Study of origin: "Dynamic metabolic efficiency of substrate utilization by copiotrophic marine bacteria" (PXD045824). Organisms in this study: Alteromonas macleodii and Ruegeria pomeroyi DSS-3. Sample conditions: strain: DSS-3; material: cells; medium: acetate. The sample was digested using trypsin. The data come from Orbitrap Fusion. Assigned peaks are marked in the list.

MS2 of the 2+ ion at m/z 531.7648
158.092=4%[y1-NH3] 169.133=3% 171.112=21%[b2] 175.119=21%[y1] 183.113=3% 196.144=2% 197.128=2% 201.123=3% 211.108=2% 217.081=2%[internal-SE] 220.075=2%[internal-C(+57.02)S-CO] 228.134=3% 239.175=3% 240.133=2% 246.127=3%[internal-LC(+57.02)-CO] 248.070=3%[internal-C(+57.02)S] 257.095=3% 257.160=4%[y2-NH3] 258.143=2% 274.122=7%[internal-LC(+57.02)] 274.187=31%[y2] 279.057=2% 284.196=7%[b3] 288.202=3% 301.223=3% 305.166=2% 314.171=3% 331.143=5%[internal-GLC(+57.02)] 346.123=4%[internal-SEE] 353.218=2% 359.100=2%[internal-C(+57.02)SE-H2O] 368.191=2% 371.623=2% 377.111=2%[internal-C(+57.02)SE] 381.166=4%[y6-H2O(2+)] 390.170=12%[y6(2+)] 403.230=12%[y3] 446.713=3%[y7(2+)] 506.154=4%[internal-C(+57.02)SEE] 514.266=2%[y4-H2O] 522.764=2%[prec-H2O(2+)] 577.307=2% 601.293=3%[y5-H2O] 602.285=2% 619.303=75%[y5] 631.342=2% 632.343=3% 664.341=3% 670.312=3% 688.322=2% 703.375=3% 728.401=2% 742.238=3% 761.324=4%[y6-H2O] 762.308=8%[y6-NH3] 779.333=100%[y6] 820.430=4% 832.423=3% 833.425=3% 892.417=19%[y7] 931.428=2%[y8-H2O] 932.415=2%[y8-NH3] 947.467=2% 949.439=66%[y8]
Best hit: LGLC(+57.02)SEEVR
Probability: 0.99
Next best: none
PTMs: carbamidomethylation on C4
Calculated monoisotopic mass: 1061.5175 Da
Explained intensity: 84%
Observed mass: 1061.515 Da
Order not shown by the fragments: S5-E6